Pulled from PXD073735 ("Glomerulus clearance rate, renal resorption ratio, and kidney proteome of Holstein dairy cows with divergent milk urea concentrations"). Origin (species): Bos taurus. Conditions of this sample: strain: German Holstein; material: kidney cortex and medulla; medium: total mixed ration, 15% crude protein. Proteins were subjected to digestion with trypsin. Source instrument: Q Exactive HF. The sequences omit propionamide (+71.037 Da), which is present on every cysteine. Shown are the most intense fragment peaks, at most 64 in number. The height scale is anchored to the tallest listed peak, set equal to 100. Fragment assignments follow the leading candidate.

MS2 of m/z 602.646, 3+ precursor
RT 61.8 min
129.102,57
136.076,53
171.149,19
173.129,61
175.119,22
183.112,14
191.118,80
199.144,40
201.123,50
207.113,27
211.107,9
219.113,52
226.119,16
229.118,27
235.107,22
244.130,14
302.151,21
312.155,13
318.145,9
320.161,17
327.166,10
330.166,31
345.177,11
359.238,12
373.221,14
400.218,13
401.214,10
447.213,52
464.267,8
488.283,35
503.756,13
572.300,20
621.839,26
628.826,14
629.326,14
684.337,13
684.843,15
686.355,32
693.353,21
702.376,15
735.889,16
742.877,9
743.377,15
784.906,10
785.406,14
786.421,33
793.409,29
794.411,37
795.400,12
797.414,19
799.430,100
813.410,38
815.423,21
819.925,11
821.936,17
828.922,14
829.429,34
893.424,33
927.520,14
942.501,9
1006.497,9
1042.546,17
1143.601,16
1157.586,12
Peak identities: none made
Sequences that fit: not identified